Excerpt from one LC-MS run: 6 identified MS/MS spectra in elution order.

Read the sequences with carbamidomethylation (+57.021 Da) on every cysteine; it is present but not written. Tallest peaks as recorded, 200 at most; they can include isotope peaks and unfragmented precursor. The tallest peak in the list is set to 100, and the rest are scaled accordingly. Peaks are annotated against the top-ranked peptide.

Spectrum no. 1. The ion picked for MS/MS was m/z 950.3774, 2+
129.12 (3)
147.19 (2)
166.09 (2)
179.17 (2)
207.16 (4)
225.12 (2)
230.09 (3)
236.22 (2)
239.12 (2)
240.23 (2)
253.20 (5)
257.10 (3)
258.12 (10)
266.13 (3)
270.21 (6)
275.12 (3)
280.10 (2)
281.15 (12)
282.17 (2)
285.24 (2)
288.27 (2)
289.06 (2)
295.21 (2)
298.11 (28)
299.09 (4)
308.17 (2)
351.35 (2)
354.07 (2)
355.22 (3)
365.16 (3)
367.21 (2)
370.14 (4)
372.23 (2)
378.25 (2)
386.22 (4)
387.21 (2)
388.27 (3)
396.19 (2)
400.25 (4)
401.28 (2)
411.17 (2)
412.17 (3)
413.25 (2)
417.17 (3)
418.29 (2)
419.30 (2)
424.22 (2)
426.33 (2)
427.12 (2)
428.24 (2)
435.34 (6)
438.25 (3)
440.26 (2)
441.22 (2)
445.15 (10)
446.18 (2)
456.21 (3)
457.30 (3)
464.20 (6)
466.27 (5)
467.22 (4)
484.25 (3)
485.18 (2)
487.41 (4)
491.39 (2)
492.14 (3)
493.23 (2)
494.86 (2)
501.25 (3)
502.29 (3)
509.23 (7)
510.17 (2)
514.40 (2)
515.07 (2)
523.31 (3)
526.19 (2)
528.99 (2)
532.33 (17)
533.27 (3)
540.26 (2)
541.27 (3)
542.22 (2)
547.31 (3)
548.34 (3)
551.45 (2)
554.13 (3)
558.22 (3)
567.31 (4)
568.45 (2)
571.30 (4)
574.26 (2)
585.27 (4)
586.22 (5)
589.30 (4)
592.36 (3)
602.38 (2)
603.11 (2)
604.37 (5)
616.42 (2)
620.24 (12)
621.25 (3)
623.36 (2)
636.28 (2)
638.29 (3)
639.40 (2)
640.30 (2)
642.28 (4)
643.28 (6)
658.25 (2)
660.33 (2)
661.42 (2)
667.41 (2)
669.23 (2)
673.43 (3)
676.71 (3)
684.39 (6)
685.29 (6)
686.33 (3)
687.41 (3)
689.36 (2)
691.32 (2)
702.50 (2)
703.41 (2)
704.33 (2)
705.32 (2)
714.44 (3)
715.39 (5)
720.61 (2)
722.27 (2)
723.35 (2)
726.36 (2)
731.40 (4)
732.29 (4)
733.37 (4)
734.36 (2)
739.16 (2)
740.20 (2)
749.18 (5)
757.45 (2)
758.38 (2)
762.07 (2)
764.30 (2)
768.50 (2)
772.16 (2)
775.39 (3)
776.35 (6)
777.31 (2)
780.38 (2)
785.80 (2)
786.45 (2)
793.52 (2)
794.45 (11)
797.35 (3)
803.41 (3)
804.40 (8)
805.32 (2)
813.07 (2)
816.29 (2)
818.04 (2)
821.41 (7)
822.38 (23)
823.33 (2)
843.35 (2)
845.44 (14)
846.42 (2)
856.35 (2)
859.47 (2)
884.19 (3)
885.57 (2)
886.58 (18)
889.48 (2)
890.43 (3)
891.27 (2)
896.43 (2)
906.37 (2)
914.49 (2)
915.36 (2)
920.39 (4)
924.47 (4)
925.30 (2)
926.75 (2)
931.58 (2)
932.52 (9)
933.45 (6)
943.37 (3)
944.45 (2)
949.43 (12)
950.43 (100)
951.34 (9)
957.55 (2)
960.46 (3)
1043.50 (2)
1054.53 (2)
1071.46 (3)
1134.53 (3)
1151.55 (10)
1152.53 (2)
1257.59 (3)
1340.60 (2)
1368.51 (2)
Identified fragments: 147.19 = y1 +K, 275.12 = y2 +Q, 435.34 = y3 +C, 532.33 = y4 +P, 660.33 = y5 +Q, 797.35 = y6 +H, 957.55 = y7 +C, 1054.53 = y8 +P, 1151.55 = y9 +P, 298.11 = b2 +CH, 445.15 = b3 +F, 502.29 = b4 +G, 589.30 = b5 +S, 749.18 = b6 +C, 943.37 = b8 +PP, 1368.51 = b11 +CHQ, 129.12 = y1-H2O, 257.10 = y2-H2O, 642.28 = y5-H2O, 643.28 = y5-NH3, 780.38 = y6-NH3, 280.10 = b2-H2O, 427.12 = b3-H2O, 484.25 = b4-H2O, 571.30 = b5-H2O, 731.40 = b6-H2O, 270.21 = a2, 446.18 = b3 M+1, 533.27 = y4 M+1, 944.45 = b8 M+1, 1152.53 = y9 M+1
Peptide: CHFGSCPPCHQPCQK
Confidence in the match: firm
Lower-ranked matches: n/a
Modified residues: only the fixed ones
Precursor mass error: -1.6 ppm
Protein: NF-X1-type zinc finger protein NFXL1 (NFXL1, Q6ZNB6)

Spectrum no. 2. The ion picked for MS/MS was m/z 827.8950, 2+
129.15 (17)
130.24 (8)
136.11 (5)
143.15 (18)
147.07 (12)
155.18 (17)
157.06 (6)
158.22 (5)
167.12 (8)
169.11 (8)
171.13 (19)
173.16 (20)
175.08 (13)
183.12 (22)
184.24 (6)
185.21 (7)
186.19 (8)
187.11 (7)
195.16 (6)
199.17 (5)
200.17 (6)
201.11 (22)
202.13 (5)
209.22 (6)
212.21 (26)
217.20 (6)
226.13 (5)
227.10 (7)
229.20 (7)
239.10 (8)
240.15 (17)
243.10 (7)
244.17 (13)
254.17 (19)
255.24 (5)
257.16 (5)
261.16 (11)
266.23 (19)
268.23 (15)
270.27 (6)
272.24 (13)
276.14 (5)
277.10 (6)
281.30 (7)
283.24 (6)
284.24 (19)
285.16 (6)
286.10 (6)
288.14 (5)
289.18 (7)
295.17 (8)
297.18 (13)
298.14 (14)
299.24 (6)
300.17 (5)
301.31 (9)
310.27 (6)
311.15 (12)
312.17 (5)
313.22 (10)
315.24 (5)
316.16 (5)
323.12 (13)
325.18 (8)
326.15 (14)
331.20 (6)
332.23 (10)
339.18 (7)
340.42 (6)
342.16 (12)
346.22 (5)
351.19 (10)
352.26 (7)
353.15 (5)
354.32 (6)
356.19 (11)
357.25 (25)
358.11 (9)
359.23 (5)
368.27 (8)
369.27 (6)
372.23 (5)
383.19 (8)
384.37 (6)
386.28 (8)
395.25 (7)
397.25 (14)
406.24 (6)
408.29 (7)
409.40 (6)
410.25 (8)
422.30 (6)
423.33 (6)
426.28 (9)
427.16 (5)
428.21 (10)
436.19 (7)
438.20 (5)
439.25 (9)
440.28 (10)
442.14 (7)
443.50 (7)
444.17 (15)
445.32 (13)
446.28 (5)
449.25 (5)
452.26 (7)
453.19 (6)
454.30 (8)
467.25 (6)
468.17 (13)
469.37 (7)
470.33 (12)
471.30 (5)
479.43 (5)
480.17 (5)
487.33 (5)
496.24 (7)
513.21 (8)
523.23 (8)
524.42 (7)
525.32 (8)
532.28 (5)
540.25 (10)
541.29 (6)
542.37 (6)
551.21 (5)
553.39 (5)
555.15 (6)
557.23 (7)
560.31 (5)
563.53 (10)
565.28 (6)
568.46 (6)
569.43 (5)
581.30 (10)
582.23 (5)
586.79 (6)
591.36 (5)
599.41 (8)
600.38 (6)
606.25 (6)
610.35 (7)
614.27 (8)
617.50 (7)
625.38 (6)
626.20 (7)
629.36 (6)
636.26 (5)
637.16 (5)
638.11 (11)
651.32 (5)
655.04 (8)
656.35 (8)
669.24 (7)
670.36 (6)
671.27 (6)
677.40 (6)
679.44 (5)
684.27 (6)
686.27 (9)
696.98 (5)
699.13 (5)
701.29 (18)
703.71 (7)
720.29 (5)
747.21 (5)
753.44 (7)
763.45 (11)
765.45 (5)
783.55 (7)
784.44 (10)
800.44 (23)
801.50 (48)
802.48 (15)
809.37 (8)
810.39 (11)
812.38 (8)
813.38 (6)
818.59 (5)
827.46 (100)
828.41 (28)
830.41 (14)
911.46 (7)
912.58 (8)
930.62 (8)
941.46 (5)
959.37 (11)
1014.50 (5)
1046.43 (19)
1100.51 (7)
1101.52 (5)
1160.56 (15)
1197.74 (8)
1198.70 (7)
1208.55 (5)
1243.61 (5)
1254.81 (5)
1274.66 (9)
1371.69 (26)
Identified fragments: 147.07 = y1 +K, 444.17 = y3 +CH, 557.23 = y4 +I, 614.27 = y5 +G, 701.29 = y6 +S, 830.41 = y7 +E, 959.37 = y8 +E, 1046.43 = y9 +S, 1160.56 = y10 +N, 1274.66 = y11 +N, 171.13 = b2 +GL, 129.15 = y1-H2O, 591.36 = b6-H2O, 143.15 = a2, 266.23 = b3-H2O or y2-H2O, 284.24 = y2 or b3, 1371.69 = b13 or y12
Peptide: GLLPNNSEESGICHK
Confidence in the match: firm
Lower-ranked matches: n/a
Modified residues: only the fixed ones
Precursor mass error: -1.6 ppm
Protein: Solute carrier family 53 member 1 (XPR1, Q9UBH6)

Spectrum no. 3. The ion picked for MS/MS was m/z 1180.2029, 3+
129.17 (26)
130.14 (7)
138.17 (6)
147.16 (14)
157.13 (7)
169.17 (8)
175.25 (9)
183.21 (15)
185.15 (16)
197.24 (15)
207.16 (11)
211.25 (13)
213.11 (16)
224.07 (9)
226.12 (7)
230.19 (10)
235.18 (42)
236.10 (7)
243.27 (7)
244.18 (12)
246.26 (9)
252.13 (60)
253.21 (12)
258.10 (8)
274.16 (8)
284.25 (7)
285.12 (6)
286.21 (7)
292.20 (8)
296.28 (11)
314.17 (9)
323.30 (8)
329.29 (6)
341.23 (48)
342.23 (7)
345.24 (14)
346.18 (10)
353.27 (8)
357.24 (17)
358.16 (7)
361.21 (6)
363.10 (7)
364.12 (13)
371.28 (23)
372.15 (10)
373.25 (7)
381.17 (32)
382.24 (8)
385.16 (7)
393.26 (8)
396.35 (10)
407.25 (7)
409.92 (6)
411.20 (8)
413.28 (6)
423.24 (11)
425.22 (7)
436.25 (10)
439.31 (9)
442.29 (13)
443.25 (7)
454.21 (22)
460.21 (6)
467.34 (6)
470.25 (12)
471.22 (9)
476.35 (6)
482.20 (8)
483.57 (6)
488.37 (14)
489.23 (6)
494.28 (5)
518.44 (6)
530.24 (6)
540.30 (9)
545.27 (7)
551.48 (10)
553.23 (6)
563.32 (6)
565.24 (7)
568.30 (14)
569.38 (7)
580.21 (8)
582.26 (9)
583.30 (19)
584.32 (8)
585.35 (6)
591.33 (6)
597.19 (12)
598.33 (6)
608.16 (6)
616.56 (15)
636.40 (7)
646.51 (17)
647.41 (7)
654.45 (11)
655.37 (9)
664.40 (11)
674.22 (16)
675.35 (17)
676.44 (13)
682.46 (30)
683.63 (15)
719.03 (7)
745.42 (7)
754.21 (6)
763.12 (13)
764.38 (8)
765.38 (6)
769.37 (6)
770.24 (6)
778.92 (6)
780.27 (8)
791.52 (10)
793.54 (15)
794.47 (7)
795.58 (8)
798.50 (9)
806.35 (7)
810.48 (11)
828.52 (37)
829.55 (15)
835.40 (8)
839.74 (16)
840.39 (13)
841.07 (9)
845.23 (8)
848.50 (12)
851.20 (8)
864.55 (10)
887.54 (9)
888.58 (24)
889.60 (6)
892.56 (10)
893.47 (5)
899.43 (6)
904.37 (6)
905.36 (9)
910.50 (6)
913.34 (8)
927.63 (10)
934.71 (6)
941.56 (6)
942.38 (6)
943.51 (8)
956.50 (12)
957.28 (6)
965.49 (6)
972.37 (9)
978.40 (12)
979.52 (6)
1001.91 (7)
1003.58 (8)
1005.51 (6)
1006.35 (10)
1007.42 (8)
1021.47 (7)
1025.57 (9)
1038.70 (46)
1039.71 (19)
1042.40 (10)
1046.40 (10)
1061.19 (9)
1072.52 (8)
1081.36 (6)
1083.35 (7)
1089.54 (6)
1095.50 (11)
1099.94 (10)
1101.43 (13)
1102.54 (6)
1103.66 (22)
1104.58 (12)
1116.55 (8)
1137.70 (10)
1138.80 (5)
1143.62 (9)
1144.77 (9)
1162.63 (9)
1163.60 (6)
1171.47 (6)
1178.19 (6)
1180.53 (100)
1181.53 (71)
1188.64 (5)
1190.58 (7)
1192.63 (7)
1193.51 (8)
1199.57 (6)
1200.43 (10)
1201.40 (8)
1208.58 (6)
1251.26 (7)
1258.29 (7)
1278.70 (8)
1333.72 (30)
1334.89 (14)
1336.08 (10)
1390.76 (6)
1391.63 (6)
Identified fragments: 147.16 = y1 +K, 246.26 = y2 +V, 488.37 = y4 +IE, 828.52 = y7 +PDK, 941.56 = y8 +L, 1038.70 = y9 +P, 1137.70 = y10 +V, 1333.72 = y12 +PV, 252.13 = b2 +NH, 381.17 = b3 +E, 482.20 = b4 +T, 597.19 = b5 +D, 1006.35 = b10, 848.50 = b17²⁺, 965.49 = b19²⁺ +PH, 1103.66 = b21²⁺ +FE, 1251.26 = b24²⁺ +PVV, 129.17 = y1-H2O, 780.27 = b8-H2O, 454.21 = a4, 382.24 = b3 M+1, 489.23 = y4 M+1, 829.55 = y7 M+1, 1007.42 = b10 M+1, 1039.71 = y9 M+1, 1138.80 = y10 M+1, 1334.89 = y12 M+1
Peptide: NHETDGGSAHGDDDDDGPHFEPVVPLPDKIEVK
Confidence in the match: firm
Lower-ranked matches: n/a
Modified residues: none
Precursor mass error: -1.5 ppm
Protein: E3 SUMO-protein ligase RanBP2 (RANBP2, P49792)

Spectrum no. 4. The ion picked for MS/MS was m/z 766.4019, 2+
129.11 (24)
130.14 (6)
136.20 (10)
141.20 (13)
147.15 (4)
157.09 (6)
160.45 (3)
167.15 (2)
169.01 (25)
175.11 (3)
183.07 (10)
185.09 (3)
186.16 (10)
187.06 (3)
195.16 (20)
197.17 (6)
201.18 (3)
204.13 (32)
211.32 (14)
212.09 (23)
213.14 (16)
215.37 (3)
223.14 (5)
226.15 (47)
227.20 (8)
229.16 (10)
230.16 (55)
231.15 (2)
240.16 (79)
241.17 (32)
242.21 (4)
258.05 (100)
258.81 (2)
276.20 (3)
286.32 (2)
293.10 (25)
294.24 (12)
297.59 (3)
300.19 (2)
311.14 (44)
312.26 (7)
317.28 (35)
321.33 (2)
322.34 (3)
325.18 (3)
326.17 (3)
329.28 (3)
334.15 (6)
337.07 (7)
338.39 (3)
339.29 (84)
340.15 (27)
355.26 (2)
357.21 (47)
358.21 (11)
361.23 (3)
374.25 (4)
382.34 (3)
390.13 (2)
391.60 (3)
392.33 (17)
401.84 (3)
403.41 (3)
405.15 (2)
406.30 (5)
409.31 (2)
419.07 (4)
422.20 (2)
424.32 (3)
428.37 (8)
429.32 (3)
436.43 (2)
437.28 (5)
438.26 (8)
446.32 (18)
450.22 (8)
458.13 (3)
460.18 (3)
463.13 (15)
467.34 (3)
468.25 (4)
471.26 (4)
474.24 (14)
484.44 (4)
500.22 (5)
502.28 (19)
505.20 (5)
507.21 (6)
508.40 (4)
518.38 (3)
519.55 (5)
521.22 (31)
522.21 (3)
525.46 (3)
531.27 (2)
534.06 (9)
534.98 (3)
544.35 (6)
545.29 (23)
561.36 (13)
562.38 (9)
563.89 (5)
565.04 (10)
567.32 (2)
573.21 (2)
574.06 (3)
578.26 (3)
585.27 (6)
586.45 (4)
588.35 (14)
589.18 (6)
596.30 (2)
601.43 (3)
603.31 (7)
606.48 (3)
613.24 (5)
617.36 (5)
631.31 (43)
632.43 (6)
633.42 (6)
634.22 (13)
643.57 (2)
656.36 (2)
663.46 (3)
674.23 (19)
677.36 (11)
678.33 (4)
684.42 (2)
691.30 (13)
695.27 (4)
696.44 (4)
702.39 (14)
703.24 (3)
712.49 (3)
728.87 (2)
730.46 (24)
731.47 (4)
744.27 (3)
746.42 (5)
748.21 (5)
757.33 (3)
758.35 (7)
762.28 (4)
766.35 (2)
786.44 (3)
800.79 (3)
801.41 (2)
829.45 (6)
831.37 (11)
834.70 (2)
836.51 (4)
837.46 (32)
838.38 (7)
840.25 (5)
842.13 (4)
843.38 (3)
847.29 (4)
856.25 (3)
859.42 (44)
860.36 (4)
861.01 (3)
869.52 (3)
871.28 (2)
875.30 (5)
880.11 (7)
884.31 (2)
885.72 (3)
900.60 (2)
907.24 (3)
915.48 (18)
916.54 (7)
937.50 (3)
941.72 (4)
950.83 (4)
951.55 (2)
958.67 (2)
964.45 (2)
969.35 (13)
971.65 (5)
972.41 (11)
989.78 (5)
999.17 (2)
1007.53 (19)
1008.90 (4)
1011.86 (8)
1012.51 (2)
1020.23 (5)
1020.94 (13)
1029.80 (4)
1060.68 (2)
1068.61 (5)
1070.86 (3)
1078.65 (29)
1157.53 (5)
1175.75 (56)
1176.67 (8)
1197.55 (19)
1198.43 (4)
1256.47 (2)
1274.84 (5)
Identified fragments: 175.11 = y1 +R, 746.42 = y6, 859.42 = y7 +L, 1175.75 = y9 +CR, 588.35 = y9²⁺, 258.05 = b2 +EK, 357.21 = b3 +V, 786.44 = b6 +CRL, 900.60 = b7 +N, 240.16 = b2-H2O, 339.29 = b3-H2O, 500.22 = b4-NH3, 656.36 = b5-NH3, 230.16 = a2, 329.28 = a3, 358.21 = b3 M+1, 860.36 = y7 M+1, 1176.67 = y9 M+1
Peptide: EKVCRLNQEISR
Confidence in the match: firm
Lower-ranked matches: n/a
Modified residues: only the fixed ones
Precursor mass error: -2.9 ppm
Protein: Voltage-gated delayed rectifier potassium channel KCNH4 (KCNH4, Q9UQ05)

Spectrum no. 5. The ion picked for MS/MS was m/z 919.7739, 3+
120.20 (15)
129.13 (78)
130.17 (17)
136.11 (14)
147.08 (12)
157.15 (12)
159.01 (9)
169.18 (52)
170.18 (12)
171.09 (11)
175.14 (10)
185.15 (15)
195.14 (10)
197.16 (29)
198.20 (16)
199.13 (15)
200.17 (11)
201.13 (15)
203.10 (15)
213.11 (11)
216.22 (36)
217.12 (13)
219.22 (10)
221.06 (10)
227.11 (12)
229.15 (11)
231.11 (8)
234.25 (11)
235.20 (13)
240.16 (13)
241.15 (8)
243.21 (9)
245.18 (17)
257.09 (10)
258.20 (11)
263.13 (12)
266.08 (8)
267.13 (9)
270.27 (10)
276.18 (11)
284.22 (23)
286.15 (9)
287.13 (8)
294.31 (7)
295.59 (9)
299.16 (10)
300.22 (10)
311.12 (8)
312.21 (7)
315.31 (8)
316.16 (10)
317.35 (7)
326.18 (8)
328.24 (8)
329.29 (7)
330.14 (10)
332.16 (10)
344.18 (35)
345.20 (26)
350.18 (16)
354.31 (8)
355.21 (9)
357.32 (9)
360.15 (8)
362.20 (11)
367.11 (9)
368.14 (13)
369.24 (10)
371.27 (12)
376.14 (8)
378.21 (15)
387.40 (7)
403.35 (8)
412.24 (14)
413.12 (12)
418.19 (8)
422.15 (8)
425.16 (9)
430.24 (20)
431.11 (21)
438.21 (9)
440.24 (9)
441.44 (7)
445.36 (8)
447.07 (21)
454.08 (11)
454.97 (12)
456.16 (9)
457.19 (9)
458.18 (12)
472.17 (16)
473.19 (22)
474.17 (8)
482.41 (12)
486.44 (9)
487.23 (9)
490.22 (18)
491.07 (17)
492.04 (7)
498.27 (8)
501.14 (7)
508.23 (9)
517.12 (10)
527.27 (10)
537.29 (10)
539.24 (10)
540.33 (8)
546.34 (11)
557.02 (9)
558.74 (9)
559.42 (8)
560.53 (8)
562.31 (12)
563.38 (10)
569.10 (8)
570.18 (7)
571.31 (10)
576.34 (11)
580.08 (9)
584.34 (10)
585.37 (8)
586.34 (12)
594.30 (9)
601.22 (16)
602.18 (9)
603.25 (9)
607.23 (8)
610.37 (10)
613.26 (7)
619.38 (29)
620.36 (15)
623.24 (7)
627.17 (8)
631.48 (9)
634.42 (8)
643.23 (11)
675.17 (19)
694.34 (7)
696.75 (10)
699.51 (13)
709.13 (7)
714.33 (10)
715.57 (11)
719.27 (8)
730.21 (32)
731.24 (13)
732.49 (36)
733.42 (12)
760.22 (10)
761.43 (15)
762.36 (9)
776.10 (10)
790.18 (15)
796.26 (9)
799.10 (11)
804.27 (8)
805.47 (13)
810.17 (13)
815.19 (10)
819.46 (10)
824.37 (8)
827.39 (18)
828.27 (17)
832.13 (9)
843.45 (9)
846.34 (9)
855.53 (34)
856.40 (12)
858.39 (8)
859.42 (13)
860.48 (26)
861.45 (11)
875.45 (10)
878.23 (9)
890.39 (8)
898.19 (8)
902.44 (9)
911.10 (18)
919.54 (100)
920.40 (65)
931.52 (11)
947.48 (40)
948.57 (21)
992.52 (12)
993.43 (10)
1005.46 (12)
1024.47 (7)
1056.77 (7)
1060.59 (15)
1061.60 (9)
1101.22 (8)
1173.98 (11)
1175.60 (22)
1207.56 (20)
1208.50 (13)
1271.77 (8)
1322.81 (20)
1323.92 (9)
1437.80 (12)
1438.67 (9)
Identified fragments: 147.08 = y1 +K, 234.25 = y2 +S, 362.20 = y3 +Q, 490.22 = y4 +Q, 619.38 = y5 +E, 732.49 = y6 +L, 860.48 = y7 +K, 947.48 = y8 +S, 1060.59 = y9 +I, 1175.60 = y10 +D, 1322.81 = y11 +F, 1437.80 = y12 +D, 776.10 = y13²⁺ +L, 1056.77 = y18²⁺, 1271.77 = y22²⁺, 216.22 = b2 +KS, 412.24 = b4 +PV, 559.42 = b5 +F, 761.43 = b7 +SD, 890.39 = b8 +E, 1005.46 = b9 +D, 1207.56 = b11 +SD, 129.13 = y1-H2O, 120.20 = imm(F), 620.36 = y5 M+1, 733.42 = y6 M+1, 762.36 = b7 M+1, 861.45 = y7 M+1, 948.57 = y8 M+1, 1061.60 = y9 M+1, 1208.50 = b11 M+1, 1323.92 = y11 M+1, 1438.67 = y12 M+1
Peptide: KSPVFSDEDSDLDFDISKLEQQSK
Confidence in the match: firm
Lower-ranked matches: n/a
Modified residues: none
Precursor mass error: -1.1 ppm
Protein: U3 small nucleolar ribonucleoprotein protein MPP10 (MPHOSPH10, O00566)

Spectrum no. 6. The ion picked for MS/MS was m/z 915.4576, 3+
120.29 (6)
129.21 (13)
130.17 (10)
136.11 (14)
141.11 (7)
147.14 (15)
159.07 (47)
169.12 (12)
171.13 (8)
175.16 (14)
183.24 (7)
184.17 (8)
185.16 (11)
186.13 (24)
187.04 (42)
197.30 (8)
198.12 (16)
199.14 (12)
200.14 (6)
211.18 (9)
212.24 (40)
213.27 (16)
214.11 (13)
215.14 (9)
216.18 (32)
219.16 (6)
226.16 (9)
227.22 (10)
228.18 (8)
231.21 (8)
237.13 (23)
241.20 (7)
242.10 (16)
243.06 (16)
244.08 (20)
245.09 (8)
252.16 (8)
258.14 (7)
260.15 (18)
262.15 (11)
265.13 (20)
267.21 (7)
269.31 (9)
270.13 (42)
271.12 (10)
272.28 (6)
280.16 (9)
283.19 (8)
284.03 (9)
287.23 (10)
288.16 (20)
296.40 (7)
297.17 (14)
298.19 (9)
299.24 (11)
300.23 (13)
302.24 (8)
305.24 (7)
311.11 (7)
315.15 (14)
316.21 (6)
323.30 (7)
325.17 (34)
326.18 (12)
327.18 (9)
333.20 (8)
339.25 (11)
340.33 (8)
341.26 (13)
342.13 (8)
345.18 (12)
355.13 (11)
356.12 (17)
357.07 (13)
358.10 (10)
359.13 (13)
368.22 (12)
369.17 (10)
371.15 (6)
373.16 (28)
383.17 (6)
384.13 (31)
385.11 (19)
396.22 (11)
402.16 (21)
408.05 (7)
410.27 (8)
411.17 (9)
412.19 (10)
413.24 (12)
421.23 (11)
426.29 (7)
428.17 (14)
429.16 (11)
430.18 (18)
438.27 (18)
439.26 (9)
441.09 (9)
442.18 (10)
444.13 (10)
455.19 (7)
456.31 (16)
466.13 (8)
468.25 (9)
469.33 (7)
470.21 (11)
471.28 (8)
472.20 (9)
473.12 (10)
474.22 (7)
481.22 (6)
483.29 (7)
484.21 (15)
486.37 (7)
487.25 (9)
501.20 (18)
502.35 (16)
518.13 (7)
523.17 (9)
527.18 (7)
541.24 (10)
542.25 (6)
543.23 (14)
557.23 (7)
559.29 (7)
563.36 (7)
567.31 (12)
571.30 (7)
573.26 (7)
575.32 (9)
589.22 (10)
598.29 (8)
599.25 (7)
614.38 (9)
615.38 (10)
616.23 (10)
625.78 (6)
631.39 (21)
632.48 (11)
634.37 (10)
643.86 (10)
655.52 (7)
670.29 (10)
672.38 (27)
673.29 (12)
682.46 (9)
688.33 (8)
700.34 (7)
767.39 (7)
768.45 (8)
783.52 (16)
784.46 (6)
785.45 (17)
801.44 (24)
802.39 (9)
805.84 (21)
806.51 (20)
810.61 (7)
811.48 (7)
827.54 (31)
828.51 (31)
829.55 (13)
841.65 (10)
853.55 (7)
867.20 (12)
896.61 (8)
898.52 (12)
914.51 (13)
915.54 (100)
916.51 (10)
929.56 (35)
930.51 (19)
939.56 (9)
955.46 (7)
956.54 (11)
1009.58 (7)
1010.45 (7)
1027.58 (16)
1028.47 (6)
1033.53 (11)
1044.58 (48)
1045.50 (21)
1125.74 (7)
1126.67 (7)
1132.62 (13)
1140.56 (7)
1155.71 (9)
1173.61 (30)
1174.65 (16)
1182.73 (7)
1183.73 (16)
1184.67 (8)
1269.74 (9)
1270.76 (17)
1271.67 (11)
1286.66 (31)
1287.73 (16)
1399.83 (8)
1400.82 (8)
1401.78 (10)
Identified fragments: 147.14 = y1 +K, 260.15 = y2 +L, 373.16 = y3 +L, 615.38 = y5 +LE, 672.38 = y6 +G, 801.44 = y7 +E, 929.56 = y8 +K, 805.84 = y14²⁺, 187.04 = b2 +DA, 288.16 = b3 +T, 402.16 = b4 +N, 501.20 = b5 +V, 616.23 = b13²⁺, 270.13 = b3-H2O, 384.13 = b4-H2O, 541.24 = b6-NH3, 159.07 = a2, 484.21 = b5-NH3 or y4-H2O, 930.51 = y8 M+1
Peptide: DATNVGDEGGFAPNILENKEGLELLK as its M+1 isotope
Confidence in the match: good
Lower-ranked matches: n/a
Modified residues: none

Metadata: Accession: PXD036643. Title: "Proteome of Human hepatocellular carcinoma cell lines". This sample is of Homo sapiens origin. Cells lysed in T-PER with sonication, FASP trypsin digestion, high-pH reversed-phase tip fractionation into six fractions; nanoLC C18 80-min gradient on Orbitrap Fusion Lumos, DDA with HCD and ion-trap MS2. Recorded for this sample: run type: fraction series; strain: HCCLM3; material: cultured cells; health: hepatocellular carcinoma; medium: DMEM with 10% fetal bovine serum; extract: whole-cell lysate tryptic peptides, high-pH reversed-phase fractionated; fraction: 3. For digestion, trypsin was used. The technique used to fragment the peptides was HCD. Expect fragment mass errors of up to 0.5 m/z.